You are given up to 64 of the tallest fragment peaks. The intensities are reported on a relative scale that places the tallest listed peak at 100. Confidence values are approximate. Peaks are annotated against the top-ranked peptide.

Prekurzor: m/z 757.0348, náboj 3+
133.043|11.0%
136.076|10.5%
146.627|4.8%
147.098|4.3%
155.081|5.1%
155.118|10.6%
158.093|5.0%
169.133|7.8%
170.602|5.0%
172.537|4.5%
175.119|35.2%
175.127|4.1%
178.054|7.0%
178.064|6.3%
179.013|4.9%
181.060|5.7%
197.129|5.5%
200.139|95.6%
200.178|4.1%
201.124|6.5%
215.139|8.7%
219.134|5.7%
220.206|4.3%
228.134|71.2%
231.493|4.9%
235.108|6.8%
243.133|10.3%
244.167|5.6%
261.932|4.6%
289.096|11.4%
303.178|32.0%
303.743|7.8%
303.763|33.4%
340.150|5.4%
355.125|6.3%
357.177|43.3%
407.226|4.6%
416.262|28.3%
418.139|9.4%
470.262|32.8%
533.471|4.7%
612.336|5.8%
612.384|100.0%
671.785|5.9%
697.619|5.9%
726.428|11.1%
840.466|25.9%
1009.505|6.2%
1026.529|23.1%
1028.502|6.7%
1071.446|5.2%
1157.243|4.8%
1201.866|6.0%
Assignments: 175.12 = y1 +R, 303.18 = y2 +Q, 416.26 = y3 +L, 612.38 = y5 +PV, 726.43 = y6 +N, 840.47 = y7 +N, 1026.53 = y9 +GE, 228.13 = b2 +NI, 357.18 = b3 +E, 470.26 = b4 +L, 158.09 = y1-NH3, 1009.51 = y9-NH3, 340.15 = b3-NH3, 200.14 = a2, 169.13 = int PV-CO, 197.13 = int PV, 215.14 = int IE-CO, 243.13 = int IE, 289.10 = int C(+57.02)Q, 418.14 = int C(+57.02)QE, 133.04 = imm. C(cam)
Peptide call: NIELIC(+57.02)QENEGENNPVLQR
Probability correct: 99%
Alternatives: none
PTMs: carbamidomethylation on C6
Elemental formula: C93H153N29O35S
Precursor mass error: +0.9 ppm
Intensity explained: 73%
Cleavages seen: 10 of 18
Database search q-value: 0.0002
Taxon: Equus caballus
Observed mass: 2268.083 Da
Residues whose order the peaks leave open: N1-I2, I5-E10, G11-E12, P15-V16

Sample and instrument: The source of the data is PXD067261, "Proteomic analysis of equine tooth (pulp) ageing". Derived from Equus caballus. nanoLC C18 90-min gradient, Q Exactive HF data-dependent top-16 HCD, label-free quantification. The sample: material: dental pulp of cheek tooth; extract: guanidine hydrochloride extract. Proteins were digested with trypsin. The mass spectrometer was Q Exactive HF.